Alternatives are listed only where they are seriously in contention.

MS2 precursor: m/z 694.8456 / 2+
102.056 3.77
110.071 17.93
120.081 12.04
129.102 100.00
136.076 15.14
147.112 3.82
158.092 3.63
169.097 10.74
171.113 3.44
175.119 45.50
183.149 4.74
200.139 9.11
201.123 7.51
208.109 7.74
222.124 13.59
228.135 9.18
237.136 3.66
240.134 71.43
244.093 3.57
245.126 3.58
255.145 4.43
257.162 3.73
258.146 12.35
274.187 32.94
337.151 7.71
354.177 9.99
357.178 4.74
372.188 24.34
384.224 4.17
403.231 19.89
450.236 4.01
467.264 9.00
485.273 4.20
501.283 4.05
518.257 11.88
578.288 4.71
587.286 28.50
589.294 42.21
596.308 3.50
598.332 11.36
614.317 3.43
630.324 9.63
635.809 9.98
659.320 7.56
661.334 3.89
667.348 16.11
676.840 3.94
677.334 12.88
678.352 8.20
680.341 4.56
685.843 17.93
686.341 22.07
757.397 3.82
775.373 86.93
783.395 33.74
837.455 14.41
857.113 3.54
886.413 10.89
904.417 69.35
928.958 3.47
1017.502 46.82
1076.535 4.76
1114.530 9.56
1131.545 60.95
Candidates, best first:
1. EKNLEWADEVR, 0.99
Mods: none; Chemical formula: C60H93N17O21; Theoretical neutral mass: 1387.6732 Da; Explained intensity: 61%; Precursor neutral mass: 1387.677 Da; Residues the ladder does not order: none
Peaks accounted for: 175.119 y1; 274.187 y2; 403.231 y3; 518.257 y4; 589.294 y5; 775.373 y6; 904.417 y7; 1017.502 y8; 1131.545 y9; 630.324 y10++; 258.146 b2; 372.188 b3; 485.273 b4; 614.317 b5; 158.092 y1-NH3; 257.162 y2-NH3; 886.413 y7-H2O; 240.134 b2-H2O; 354.177 b3-H2O; 467.264 b4-H2O; 596.308 b5-H2O; 102.056 a1; 685.843 precursor-H2O++; 200.139 NL-CO internal; 228.135 NL internal; 357.178 NLE internal; 686.341 precursor-H2O++ iso1

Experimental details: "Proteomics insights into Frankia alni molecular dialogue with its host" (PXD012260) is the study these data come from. Material from Frankia alni ACN14a was analysed. Sample conditions: strain: ACN14a. Peptides were generated by digestion with trypsin. Spectrometer: Q Exactive.